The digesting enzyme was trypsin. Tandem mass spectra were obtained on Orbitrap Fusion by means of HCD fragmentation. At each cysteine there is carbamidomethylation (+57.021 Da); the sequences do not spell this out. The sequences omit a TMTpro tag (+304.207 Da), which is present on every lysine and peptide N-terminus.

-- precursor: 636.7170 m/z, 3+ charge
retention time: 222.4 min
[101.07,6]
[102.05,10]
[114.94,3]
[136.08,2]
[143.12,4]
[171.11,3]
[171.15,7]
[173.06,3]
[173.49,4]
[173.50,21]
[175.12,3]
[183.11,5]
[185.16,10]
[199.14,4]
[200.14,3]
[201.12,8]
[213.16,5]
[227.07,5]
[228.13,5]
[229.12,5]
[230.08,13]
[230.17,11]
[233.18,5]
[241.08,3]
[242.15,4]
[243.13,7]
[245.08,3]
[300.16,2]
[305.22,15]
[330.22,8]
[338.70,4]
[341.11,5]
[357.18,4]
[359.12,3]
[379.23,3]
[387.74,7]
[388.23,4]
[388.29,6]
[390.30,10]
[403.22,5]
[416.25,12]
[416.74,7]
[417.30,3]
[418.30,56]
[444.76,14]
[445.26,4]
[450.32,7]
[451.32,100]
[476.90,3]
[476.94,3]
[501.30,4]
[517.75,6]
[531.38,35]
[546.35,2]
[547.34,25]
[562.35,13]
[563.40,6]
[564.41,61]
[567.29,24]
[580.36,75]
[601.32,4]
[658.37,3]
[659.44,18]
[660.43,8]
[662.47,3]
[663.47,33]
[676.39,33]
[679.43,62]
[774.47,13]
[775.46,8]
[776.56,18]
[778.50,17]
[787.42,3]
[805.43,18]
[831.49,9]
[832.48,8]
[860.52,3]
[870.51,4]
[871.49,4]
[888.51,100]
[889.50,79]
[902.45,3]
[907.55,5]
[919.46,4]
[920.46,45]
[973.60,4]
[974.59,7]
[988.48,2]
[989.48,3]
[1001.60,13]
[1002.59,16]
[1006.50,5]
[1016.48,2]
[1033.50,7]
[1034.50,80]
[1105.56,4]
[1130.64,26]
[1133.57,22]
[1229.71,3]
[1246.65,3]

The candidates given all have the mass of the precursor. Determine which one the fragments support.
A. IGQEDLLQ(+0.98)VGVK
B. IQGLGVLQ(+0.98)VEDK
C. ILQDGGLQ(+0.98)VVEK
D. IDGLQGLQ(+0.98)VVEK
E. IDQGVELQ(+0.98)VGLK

C
b and y ions that find a matching peak: 2 for A, 3 for B, 14 for C, 11 for D and 3 for E.

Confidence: very strong, 99%
Fragment matches:
ion	m/z
y1	451.32
y2	580.36
y3	679.43
y4	778.50
y5	907.55
b1	418.30
b2	531.38
b3	659.44
b4	774.47
b5	831.49
b6	888.51
b7	1001.60
b8	1130.64
b9	1229.71
y2-H2O	562.35
b6-H2O	870.51
b6-NH3	871.49
a1	390.30
a6	860.52
a7	973.60
int GL-CO	143.12
int GL	171.11
int VV-CO	171.15
int DG	173.06
int VV	199.14
int Q(+0.98)V-CO	201.12
int GGL	228.13
int Q(+0.98)V	229.12
int DGG	230.08
int LQ	242.15
int LQ(+0.98)	243.13
int GLQ(+0.98)	300.16
int LQD	357.18
Imm-Q	101.07
Imm-E	102.05
whole tag	305.22